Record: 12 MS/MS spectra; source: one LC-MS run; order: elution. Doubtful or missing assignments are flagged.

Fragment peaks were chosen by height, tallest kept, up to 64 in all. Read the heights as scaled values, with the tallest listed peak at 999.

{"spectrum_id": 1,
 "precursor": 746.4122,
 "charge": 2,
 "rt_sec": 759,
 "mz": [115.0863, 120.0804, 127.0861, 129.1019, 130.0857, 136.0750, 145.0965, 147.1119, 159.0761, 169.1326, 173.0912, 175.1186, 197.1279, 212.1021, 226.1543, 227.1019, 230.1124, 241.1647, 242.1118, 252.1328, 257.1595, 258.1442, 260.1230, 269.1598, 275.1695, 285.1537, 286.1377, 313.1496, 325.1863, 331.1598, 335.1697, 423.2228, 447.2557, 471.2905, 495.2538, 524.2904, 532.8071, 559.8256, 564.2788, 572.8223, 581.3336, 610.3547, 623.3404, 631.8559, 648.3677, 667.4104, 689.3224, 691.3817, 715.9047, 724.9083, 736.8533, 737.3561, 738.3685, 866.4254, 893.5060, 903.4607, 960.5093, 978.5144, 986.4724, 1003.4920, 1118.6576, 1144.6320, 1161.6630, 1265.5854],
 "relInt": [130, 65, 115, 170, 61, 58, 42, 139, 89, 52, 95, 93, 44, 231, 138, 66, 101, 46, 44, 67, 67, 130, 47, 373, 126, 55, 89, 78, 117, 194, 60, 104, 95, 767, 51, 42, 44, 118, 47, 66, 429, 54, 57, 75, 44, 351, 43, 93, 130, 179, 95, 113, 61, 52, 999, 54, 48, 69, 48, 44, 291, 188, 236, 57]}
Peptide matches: {"ASATPK[+43.0058]PEPVPVQK": "highly likely, 90%"}
Monoisotopic mass: 1490.8093 Da
Backbone bonds with an ion: 9 of 13
Precursor neutral mass: 1490.810 Da
Fragment assignments: y(1)-H2O+ = 129.1019, y(1)-NH3+ = 130.0857, int. AT-CO = 145.0965, y(1)+ = 147.1119, b(2)+ = 159.0761, int. PV-CO = 169.1326, int. AT = 173.0912, int. PV = 197.1279, b(3)-H2O+ = 212.1021, int. PE = 227.1019, b(3)+ = 230.1124, int. PK[+43.0058]-CO = 241.1647, int. SAT-H2O = 242.1118, y(2)-H2O+ = 257.1595, y(2)-NH3+ = 258.1442, int. SAT = 260.1230, int. PK[+43.0058] = 269.1598, y(2)+ = 275.1695, b(4)-H2O+ = 313.1496, int. PVQ = 325.1863, b(4)+ = 331.1598, int. PEPV = 423.2228, y(8)++ = 447.2557, y(4)+ = 471.2905, int. PK[+43.0058]PE = 495.2538, y(9)-NH3++ = 524.2904, y(9)++ = 532.8071, y(10)-NH3++ = 572.8223, y(10)++ = 581.3336, y(11)-NH3++ = 623.3404, y(11)++ = 631.8559, y(6)+ = 667.4104, y(8)+ = 893.5060, y(10)-NH3+ = 1144.6320, y(10)+ = 1161.6630

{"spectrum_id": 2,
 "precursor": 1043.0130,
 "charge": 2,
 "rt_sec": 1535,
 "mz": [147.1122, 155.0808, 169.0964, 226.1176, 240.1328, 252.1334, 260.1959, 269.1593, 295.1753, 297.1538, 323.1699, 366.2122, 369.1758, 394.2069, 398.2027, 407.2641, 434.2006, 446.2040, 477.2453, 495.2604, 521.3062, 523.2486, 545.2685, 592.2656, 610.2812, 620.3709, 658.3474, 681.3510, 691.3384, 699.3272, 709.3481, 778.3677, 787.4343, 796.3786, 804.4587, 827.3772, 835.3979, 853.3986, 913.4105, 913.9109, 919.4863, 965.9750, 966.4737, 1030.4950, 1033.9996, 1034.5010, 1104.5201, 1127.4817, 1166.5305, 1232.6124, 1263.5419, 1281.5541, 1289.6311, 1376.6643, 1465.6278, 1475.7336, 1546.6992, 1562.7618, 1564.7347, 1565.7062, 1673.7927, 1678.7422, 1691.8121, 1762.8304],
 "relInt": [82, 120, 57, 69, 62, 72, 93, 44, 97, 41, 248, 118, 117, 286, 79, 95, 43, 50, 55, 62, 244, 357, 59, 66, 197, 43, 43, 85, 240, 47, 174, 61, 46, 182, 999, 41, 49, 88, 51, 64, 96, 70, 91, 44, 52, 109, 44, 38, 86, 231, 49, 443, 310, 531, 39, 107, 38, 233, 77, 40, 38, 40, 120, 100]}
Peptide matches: {"PGPAAESVSGPSEDPSVNFLK": "almost certain, 99%"}
Monoisotopic mass: 2084.0062 Da
Backbone bonds with an ion: 16 of 20
Precursor neutral mass: 2084.011 Da
Fragment assignments: y(1)+ = 147.1122, b(2)+ = 155.0808, int. PA = 169.0964, int. GPA = 226.1176, int. PAA = 240.1328, b(3)+ = 252.1334, y(2)+ = 260.1959, a(4)+ = 295.1753, int. GPAA = 297.1538, b(4)+ = 323.1699, a(5)+ = 366.2122, int. PAAE = 369.1758, b(5)+ = 394.2069, int. PSVN = 398.2027, y(3)+ = 407.2641, y(4)+ = 521.3062, b(6)+ = 523.2486, int. PSVNF = 545.2685, b(7)-H2O+ = 592.2656, b(7)+ = 610.2812, y(5)+ = 620.3709, a(8)+ = 681.3510, b(8)-H2O+ = 691.3384, b(8)+ = 709.3481, b(9)-H2O+ = 778.3677, y(7)-NH3+ = 787.4343, b(9)+ = 796.3786, y(7)+ = 804.4587, b(10)-H2O+ = 835.3979, b(10)+ = 853.3986, y(8)+ = 919.4863, y(19)++ = 965.9750, y(19)++ 13C = 966.4737, prec-H2O++ = 1033.9996, prec-NH3++ = 1034.5010, b(13)+ = 1166.5305, y(11)+ = 1232.6124, b(14)-H2O+ = 1263.5419, b(14)+ = 1281.5541, y(12)+ = 1289.6311, y(13)+ = 1376.6643, b(16)+ = 1465.6278, y(14)+ = 1475.7336, b(17)-H2O+ = 1546.6992, y(15)+ = 1562.7618, y(16)-H2O+ = 1673.7927, b(18)+ = 1678.7422, y(16)+ = 1691.8121, y(17)+ = 1762.8304

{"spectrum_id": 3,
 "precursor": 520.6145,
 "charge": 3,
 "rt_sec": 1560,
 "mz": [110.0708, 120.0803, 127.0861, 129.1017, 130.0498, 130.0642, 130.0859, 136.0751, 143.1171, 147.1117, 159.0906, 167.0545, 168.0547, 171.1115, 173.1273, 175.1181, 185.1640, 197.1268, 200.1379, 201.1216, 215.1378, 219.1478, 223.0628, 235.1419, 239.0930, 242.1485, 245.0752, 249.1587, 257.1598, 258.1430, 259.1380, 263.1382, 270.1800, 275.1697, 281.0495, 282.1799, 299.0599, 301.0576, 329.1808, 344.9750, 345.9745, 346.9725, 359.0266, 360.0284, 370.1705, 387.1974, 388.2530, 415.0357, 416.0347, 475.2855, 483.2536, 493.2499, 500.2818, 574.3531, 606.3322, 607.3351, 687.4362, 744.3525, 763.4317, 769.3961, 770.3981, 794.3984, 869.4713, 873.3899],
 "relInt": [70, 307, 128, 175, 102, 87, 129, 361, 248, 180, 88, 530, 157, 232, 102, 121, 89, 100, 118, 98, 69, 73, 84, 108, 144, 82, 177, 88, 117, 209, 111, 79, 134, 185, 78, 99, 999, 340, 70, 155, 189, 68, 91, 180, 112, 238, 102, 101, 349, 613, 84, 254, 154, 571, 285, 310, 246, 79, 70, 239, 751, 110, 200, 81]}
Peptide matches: {"SK[+43.0058]QLEDELVSLQK": "about even, 55%", "[+43.0058]-SKQLEDELVSLQK": "less likely, 35%"}
Precursor neutral mass: 1558.822 Da
Fragment assignments, assuming the first: y(1)-H2O+ = 129.1017, y(1)-NH3+ = 130.0859, y(1)+ = 147.1117, y(2)-H2O+ = 257.1598, y(2)-NH3+ = 258.1430, b(2)+ = 259.1380, y(2)+ = 275.1697, int. SLQ = 329.1808, b(3)-NH3+ = 370.1705, b(3)+ = 387.1974, y(3)+ = 388.2530, y(4)+ = 475.2855, b(4)-NH3+ = 483.2536, b(4)+ = 500.2818, y(5)+ = 574.3531, y(6)+ = 687.4362, b(6)+ = 744.3525, b(7)+ = 873.3899

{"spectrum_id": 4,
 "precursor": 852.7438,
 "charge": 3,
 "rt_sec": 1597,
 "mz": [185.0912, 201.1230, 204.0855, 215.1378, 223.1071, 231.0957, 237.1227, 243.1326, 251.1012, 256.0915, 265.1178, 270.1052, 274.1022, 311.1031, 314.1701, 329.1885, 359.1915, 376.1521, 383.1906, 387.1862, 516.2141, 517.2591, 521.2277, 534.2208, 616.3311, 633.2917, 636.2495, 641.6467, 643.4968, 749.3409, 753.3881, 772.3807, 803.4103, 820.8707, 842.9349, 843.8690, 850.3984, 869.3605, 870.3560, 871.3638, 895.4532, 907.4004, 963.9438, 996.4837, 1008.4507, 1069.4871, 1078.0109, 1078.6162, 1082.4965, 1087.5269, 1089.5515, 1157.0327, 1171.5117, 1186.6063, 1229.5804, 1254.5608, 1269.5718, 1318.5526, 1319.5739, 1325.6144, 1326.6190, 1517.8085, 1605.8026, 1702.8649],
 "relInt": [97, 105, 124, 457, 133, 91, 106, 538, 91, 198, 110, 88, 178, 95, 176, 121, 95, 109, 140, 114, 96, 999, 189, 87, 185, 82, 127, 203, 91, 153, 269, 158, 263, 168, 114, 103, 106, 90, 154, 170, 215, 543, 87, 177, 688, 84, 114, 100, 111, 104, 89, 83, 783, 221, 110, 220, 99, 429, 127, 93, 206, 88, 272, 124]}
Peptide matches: {"LEASYSDSPPGEEDLLVHVPEGSK via the M+1 peak": "highly likely, 90%"}
Monoisotopic mass: 2554.2075 Da
Backbone bonds with an ion: 11 of 23
Precursor neutral mass: 2555.210 Da (M+1 peak)
Fragment assignments: a(2)+ = 215.1378, b(2)+ = 243.1326, int. EGS-H2O = 256.0915, int. EGS = 274.1022, b(3)+ = 314.1701, b(4)-H2O+ = 383.1906, y(5)+ = 517.2591, y(6)+ = 616.3311, b(6)-H2O+ = 633.2917, y(7)+ = 753.3881, y(15)++ = 803.4103, y(16)-H2O++ = 842.9349, y(17)++ = 895.4532, y(19)++ = 996.4837, y(20)-NH3++ = 1069.4871, y(20)++ = 1078.0109, y(10)+ = 1078.6162, y(22)++ = 1157.0327, y(15)+ = 1605.8026, y(16)+ = 1702.8649

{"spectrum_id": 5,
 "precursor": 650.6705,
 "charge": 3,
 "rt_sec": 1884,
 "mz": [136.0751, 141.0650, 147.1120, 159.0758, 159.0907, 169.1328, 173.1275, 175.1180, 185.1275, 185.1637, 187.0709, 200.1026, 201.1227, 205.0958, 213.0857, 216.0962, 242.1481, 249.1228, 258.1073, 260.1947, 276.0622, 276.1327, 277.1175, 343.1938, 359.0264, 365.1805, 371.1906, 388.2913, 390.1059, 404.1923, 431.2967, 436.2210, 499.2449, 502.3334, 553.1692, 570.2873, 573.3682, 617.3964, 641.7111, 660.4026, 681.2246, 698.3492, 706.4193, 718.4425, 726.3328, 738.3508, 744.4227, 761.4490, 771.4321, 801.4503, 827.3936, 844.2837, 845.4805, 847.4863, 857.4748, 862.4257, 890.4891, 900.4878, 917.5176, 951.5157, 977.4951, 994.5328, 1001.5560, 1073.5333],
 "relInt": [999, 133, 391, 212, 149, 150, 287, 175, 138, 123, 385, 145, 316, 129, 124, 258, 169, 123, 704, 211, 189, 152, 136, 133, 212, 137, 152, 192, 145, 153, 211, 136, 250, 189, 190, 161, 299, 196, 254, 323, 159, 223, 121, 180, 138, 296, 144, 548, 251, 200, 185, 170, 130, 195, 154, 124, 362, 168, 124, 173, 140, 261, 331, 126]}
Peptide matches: {"ADALQAGASQFETSAAK[+43.0058]LK": "highly likely, 90%"}
Monoisotopic mass: 1948.9854 Da
Backbone bonds with an ion: 14 of 18
Precursor neutral mass: 1948.990 Da
Fragment assignments: y(1)+ = 147.1120, a(2)+ = 159.0758, b(2)+ = 187.0709, int. AGA = 200.1026, int. GAS = 216.0962, b(3)+ = 258.1073, y(2)+ = 260.1947, a(4)+ = 343.1938, b(4)+ = 371.1906, y(3)+ = 431.2967, b(5)+ = 499.2449, y(4)+ = 502.3334, b(6)+ = 570.2873, y(5)+ = 573.3682, y(6)+ = 660.4026, b(8)+ = 698.3492, y(7)-NH3+ = 744.4227, y(7)+ = 761.4490, y(8)+ = 890.4891

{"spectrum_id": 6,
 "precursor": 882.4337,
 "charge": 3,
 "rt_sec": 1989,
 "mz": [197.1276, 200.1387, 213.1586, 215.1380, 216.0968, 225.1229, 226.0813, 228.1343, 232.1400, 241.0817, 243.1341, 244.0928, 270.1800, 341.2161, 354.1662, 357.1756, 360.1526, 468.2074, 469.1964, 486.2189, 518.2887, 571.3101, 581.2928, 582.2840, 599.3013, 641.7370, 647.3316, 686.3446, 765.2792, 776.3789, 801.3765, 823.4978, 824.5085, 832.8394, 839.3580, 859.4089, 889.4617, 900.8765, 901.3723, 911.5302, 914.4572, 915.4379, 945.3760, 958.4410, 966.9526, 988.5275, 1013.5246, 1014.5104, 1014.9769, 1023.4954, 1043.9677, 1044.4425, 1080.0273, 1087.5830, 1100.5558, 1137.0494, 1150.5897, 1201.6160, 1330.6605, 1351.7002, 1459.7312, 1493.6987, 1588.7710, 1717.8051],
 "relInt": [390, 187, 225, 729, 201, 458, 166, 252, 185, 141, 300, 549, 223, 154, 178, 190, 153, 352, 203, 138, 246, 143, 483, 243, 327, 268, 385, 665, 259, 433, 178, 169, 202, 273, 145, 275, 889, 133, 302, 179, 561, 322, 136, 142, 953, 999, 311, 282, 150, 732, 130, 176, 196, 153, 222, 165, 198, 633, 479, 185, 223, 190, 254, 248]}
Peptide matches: {"ELENLLSQEEEENVVLEEENKK via the M+1 peak": "almost certain, 99%"}
Monoisotopic mass: 2643.2763 Da
Backbone bonds with an ion: 15 of 21
Precursor neutral mass: 2644.279 Da (M+1 peak)
Fragment assignments: int. NL-CO = 200.1387, int. VL = 213.1586, a(2)+ = 215.1380, int. SQ = 216.0968, b(2)-H2O+ = 225.1229, int. EN-H2O = 226.0813, int. NL = 228.1343, b(2)+ = 243.1341, int. EN = 244.0928, int. NLL = 341.2161, b(3)-H2O+ = 354.1662, int. LEN = 357.1756, b(4)-H2O+ = 468.2074, b(4)-NH3+ = 469.1964, b(4)+ = 486.2189, y(4)+ = 518.2887, a(5)+ = 571.3101, b(5)-H2O+ = 581.2928, b(5)-NH3+ = 582.2840, b(5)+ = 599.3013, y(5)+ = 647.3316, y(6)+ = 776.3789, y(14)++ = 859.4089, y(7)+ = 889.4617, y(16)-NH3++ = 958.4410, y(16)++ = 966.9526, y(8)+ = 988.5275, y(17)-H2O++ = 1014.5104, y(17)-NH3++ = 1014.9769, y(17)++ = 1023.4954, y(18)++ = 1080.0273, y(9)+ = 1087.5830, y(19)++ = 1137.0494, y(11)+ = 1330.6605, y(12)+ = 1459.7312, y(13)+ = 1588.7710, y(14)+ = 1717.8051

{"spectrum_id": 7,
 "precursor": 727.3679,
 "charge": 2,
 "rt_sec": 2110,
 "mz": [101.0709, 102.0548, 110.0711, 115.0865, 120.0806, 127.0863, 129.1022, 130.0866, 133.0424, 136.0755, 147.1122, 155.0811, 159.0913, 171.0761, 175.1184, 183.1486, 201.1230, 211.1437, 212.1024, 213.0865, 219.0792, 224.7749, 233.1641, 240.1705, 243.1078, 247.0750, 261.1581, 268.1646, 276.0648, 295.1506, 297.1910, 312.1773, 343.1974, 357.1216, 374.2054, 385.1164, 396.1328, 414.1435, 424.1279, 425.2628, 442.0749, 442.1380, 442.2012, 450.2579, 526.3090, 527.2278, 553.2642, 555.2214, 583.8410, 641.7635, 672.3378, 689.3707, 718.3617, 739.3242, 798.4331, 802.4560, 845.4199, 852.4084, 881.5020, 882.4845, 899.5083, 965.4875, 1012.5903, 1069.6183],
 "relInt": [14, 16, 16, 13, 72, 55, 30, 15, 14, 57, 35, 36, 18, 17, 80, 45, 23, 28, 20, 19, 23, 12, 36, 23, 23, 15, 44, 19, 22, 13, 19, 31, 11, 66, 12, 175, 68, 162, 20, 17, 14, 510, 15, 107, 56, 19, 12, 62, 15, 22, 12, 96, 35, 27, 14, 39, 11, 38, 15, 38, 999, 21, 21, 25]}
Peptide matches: {"C[+39.9949]SGPGLPLYTLHR": "more likely than not, 70%"}
Precursor neutral mass: 1452.721 Da
Fragment assignments: H immonium = 110.0711, int. GP-CO = 127.0863, Y immonium = 136.0755, int. GP = 155.0811, y(1)+ = 175.1184, int. LP-CO = 183.1486, int. LP = 211.1437, int. GPG = 212.1024, int. PGL = 268.1646, y(2)-NH3+ = 295.1506, y(2)+ = 312.1773, a(4)+ = 357.1216, int. PLY = 374.2054, b(4)+ = 385.1164, a(5)+ = 414.1435, b(5)-H2O+ = 424.1279, y(3)+ = 425.2628, b(5)+ = 442.1380, y(7)++ = 450.2579, y(4)+ = 526.3090, a(6)+ = 527.2278, b(6)+ = 555.2214, y(10)++ = 583.8410, y(5)+ = 689.3707, prec-H2O++ = 718.3617, y(6)+ = 802.4560, y(7)-H2O+ = 881.5020, y(7)-NH3+ = 882.4845, y(7)+ = 899.5083, y(8)+ = 1012.5903, y(9)+ = 1069.6183

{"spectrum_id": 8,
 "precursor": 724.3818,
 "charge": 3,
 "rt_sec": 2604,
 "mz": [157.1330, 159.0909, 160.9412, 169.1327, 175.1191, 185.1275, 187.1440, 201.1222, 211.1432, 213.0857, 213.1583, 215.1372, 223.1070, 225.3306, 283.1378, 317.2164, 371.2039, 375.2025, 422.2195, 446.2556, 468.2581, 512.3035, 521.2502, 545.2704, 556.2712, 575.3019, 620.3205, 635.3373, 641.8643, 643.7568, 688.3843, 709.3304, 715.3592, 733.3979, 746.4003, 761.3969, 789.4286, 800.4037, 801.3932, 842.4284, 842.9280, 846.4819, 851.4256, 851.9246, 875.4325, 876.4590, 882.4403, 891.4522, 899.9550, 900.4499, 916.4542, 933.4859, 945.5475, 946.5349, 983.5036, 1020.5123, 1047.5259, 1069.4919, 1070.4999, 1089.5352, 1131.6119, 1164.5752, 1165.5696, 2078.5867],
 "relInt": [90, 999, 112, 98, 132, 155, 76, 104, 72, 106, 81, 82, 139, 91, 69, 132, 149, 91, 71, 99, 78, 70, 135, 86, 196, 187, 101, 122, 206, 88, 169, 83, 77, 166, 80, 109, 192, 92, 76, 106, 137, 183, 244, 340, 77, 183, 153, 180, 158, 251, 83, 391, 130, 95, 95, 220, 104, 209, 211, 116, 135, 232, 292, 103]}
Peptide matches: {"IAWPPPTELGSSGSTLEEGIK via the M+2 peak": "highly likely, 90%"}
Monoisotopic mass: 2168.1001 Da
Backbone bonds with an ion: 12 of 20
Precursor neutral mass: 2170.124 Da (M+2 peak)
Fragment assignments: a(2)+ = 157.1330, W immonium = 159.0909, b(2)+ = 185.1275, int. TL-CO = 187.1440, int. TL = 215.1372, y(3)+ = 317.2164, b(3)+ = 371.2039, y(4)+ = 446.2556, b(4)+ = 468.2581, y(11)-H2O++ = 545.2704, y(5)+ = 575.3019, int. PPPTEL = 635.3373, y(6)+ = 688.3843, y(7)+ = 789.4286, y(17)-H2O++ = 842.4284, y(17)-NH3++ = 842.9280, y(17)++ = 851.4256, y(17)++ 13C = 851.9246, y(8)+ = 876.4590, y(18)-NH3++ = 891.4522, y(18)++ = 899.9550, y(18)++ 13C = 900.4499, y(9)-NH3+ = 916.4542, y(9)+ = 933.4859, y(10)+ = 1020.5123, y(11)-H2O+ = 1089.5352, y(12)+ = 1164.5752, y(12)+ 13C = 1165.5696

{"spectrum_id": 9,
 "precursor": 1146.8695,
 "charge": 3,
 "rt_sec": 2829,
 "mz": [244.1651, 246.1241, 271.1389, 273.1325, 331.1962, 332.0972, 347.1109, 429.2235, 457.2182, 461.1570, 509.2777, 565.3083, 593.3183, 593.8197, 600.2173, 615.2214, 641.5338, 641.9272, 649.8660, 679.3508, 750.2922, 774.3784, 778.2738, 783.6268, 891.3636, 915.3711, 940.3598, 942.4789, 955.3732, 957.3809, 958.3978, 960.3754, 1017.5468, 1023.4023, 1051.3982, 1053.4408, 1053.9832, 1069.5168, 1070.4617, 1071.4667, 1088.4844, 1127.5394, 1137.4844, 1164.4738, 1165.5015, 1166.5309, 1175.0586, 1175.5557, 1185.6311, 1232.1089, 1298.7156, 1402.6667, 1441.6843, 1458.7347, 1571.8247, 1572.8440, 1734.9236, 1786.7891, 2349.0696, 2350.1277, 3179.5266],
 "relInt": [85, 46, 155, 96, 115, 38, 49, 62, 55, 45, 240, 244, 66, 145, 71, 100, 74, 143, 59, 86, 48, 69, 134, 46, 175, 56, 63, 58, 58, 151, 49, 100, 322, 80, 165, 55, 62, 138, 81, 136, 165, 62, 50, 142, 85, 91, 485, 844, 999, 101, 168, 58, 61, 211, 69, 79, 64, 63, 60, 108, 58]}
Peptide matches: {"GVNWC[+57.0215]EGTALPN[+0.9840]GGC[+57.0215]QYLC[+57.0215]LPAPQINPHSPK via the M+2 peak": "more likely than not, 65%", "GVNWC[+57.0215]EGTALPNGGC[+57.0215]Q[+0.9840]YLC[+57.0215]LPAPQINPHSPK via the M+2 peak": "less likely, 25%"}
Precursor neutral mass: 3437.587 Da (M+2 peak)
Fragment assignments, assuming the first: y(2)+ = 244.1651, b(3)+ = 271.1389, y(3)+ = 331.1962, a(4)+ = 429.2235, b(4)+ = 457.2182, int. NWC[+57.0215] = 461.1570, y(9)++ = 509.2777, y(5)+ = 565.3083, y(11)++ = 593.3183, y(11)++ 13C = 593.8197, b(5)-NH3+ = 600.2173, int. PN[+0.9840]GGC[+57.0215]Q = 615.2214, y(12)++ = 649.8660, y(6)+ = 679.3508, b(9)-H2O+ = 957.3809, y(9)+ = 1017.5468, b(10)-H2O+ = 1070.4617, b(10)-NH3+ = 1071.4667, b(10)+ = 1088.4844, y(21)-NH3++ = 1166.5309, y(21)++ = 1175.0586, y(21)++ 13C = 1175.5557, y(11)+ = 1185.6311, y(12)+ = 1298.7156, y(13)+ = 1458.7347, y(14)+ = 1571.8247, y(21)+ = 2349.0696

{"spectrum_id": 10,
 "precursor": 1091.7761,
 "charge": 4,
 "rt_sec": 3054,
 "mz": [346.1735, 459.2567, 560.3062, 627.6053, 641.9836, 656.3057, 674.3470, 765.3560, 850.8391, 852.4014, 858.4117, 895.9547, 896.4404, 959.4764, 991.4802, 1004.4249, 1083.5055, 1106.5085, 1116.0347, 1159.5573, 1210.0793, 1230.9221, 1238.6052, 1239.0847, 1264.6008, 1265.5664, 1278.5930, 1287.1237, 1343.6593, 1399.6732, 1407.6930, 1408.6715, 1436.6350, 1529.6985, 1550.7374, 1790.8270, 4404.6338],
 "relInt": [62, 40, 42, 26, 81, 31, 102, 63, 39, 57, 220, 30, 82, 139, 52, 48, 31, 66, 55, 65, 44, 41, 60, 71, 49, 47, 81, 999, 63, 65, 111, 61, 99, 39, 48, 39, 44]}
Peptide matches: {"TPFITNPGYDTGN[+0.9840]GIQLPGTSGQQPSVGQQMIFEEHGFRR via the M+1 peak": "highly likely, 90%"}
Monoisotopic mass: 4362.0764 Da
Backbone bonds with an ion: 16 of 39
Precursor neutral mass: 4363.075 Da (M+1 peak)
Fragment assignments: b(3)+ = 346.1735, b(4)+ = 459.2567, b(5)+ = 560.3062, b(6)+ = 674.3470, y(23)+++ = 858.4117, y(16)++ = 959.4764, b(9)+ = 991.4802, b(10)+ = 1106.5085, y(19)++ = 1116.0347, y(20)++ = 1159.5573, y(21)++ = 1210.0793, y(22)++ = 1238.6052, b(12)+ = 1264.6008, y(23)-NH3++ = 1278.5930, y(23)++ = 1287.1237, y(24)++ = 1343.6593, y(25)++ = 1407.6930, b(14)+ = 1436.6350, b(17)+ = 1790.8270

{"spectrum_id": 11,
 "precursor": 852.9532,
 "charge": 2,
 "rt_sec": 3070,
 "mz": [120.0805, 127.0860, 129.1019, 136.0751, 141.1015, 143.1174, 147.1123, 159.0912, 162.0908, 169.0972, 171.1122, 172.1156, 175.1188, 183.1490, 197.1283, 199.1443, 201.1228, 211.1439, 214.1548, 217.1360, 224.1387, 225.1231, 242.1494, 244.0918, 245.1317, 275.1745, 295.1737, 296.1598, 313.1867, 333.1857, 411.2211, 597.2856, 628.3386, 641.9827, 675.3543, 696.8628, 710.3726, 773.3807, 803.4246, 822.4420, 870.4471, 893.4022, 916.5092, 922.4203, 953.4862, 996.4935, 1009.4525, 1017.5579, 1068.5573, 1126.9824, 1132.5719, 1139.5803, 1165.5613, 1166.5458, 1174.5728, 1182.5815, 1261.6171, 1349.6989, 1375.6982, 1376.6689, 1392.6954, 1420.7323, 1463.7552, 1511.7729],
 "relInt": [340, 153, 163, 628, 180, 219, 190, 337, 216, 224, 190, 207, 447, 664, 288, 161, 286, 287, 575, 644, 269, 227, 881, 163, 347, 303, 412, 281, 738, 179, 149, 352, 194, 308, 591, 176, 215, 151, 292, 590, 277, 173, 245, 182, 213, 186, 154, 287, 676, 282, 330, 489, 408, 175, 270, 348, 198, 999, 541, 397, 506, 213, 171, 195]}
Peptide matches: {"QLAPIWDK[+43.0058]LGETYK": "highly likely, 90%"}
Monoisotopic mass: 1703.8883 Da
Backbone bonds with an ion: 8 of 13
Precursor neutral mass: 1703.892 Da
Fragment assignments: y(1)-H2O+ = 129.1019, Y immonium = 136.0751, y(1)+ = 147.1123, W immonium = 159.0912, a(2)+ = 214.1548, b(2)-H2O+ = 224.1387, b(2)-NH3+ = 225.1231, b(2)+ = 242.1494, b(3)-H2O+ = 295.1737, b(3)-NH3+ = 296.1598, b(3)+ = 313.1867, y(3)+ = 411.2211, y(5)+ = 597.2856, y(11)++ = 696.8628, y(6)+ = 710.3726, y(8)+ = 996.4935, y(9)-NH3+ = 1165.5613, y(9)+ = 1182.5815, y(11)-NH3+ = 1375.6982, y(11)+ = 1392.6954, y(12)+ = 1463.7552

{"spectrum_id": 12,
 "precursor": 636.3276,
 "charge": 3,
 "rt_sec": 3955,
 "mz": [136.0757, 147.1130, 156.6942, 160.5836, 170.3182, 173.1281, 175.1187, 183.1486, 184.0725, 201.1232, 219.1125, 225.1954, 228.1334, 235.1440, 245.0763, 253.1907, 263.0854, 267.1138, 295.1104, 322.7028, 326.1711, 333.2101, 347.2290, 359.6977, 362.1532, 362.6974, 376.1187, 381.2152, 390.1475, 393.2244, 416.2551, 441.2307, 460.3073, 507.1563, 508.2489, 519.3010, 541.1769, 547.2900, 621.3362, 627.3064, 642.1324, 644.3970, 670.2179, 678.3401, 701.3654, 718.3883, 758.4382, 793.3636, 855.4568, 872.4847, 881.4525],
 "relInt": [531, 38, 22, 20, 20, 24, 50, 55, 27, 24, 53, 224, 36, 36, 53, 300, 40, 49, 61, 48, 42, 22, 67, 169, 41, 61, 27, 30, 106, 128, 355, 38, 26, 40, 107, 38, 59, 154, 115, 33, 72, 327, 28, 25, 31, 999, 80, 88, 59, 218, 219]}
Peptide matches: {"[+26.0157]-ILYMMDEINNPSLTVK": "highly likely, 90%"}
Monoisotopic mass: 1905.9580 Da
Backbone bonds with an ion: 10 of 15
Precursor neutral mass: 1905.961 Da
Fragment assignments: Y immonium = 136.0757, y(1)+ = 147.1130, int. SL-CO = 173.1281, int. SL = 201.1232, a(2)+ = 225.1954, int. IN = 228.1334, int. DE = 245.0763, b(2)+ = 253.1907, int. YM-CO = 267.1138, int. YM = 295.1104, y(6)++ = 322.7028, y(3)+ = 347.2290, int. MDE = 376.1187, b(3)+ = 416.2551, int. MMDE = 507.1563, a(4)+ = 519.3010, int. YMMD = 541.1769, b(4)+ = 547.2900, y(6)+ = 644.3970, b(5)+ = 678.3401, y(7)+ = 758.4382, b(6)+ = 793.3636, y(8)-NH3+ = 855.4568, y(8)+ = 872.4847

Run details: The sample under study is from Canis lupus lupus. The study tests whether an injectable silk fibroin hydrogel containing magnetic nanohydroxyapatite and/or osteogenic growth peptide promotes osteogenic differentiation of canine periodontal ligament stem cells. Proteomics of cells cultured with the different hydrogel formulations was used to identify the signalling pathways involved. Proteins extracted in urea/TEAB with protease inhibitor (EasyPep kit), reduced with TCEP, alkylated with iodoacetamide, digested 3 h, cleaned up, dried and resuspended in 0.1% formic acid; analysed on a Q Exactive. Sample conditions: material: periodontal ligament stem cells. The peptides result from digestion with trypsin. MS used: Q Exactive.